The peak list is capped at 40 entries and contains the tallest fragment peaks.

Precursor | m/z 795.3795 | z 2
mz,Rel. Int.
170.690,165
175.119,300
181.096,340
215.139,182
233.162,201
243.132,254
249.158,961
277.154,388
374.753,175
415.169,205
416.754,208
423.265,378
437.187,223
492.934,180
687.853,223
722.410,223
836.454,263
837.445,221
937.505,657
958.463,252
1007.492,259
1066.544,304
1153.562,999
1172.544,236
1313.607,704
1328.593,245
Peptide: IYC(cam)SETNGELYLK (confidence 99%)
PTMs: carbamidomethylation on C3; Monoisotopic mass: 1588.7443 Da; Bonds covered: 7 of 12; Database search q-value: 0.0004; Protein: Uncharacterized protein aq_1436 (aq_1436, O67427); Location: 199-211; Order taken from the database: I1-Y2, G8-L10, Y11-K13
Annotated peaks:
a2	249.16
b2	277.15
y3	423.27
b3	437.19
y6	722.41
y7	836.45
y8	937.51
y9	1066.54
y10	1153.56
y11	1313.61

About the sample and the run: Organism of origin: Aquifex aeolicus. The sample: strain: VF5; material: cells; medium: SME mineral medium with thiosulfate under H2/CO2; time: late exponential phase; extract: total protein extract (5% SDS), S-Trap digestion. Enzyme: trypsin. Fragmentation was carried out by HCD, with Q Exactive as the instrument.